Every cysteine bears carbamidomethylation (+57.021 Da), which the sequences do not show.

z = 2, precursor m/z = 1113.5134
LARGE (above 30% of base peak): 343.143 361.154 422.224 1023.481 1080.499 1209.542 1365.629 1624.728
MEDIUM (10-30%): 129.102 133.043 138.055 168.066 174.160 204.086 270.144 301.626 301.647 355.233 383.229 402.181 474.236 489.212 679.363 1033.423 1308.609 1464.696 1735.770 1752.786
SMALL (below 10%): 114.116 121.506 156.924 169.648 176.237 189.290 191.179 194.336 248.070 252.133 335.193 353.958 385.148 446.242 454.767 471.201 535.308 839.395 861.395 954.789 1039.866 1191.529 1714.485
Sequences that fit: {"LSCIQCVGVEGPSCSGISTSK": 0.99}
Modifications: only the fixed ones | Elemental formula: C89H152N26O34S3 | Error: -0.2 ppm | Backbone bonds with an ion: 14 of 20 | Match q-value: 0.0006 | Source protein: Phospholipase A2 inhibitor and Ly6/PLAUR domain-containing protein-like (LOC121396611, A0A8J1LDN8) | Protein positions: 21-41 | Protein's organism: Xenopus laevis | Precursor neutral mass: 2225.012 Da | Peptide ends: one end was not made by the enzyme | Residues the ladder does not order: L1-C3, P12-S13, S15-G16, T19-K21
Peak annotations:
  129.102 y1-18
  133.043 Imm-C(cam)
  248.070 int. SC
  335.193 y3
  343.143 b3-18
  361.154 b3
  402.181 int. CIQ
  422.224 y4
  446.242 a4
  474.236 b4
  489.212 int. SCIQ
  535.308 y5
  679.363 y7
  839.395 y8
  861.395 b7
  1023.481 y10
  1080.499 y11
  1191.529 y12-18
  1209.542 y12
  1308.609 y13
  1365.629 y14
  1464.696 y15
  1624.728 y16
  1735.770 y17-17
  1752.786 y17

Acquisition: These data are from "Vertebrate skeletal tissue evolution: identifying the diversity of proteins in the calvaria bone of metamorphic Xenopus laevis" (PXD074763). The sample analysed here came from Xenopus laevis. Sample details: material: calvaria bone (frontoparietal); time: stage NF60 (metamorphic tadpole). The digest was prepared with trypsin. Recorded with HCD fragmentation (instrument: Q Exactive HF-X).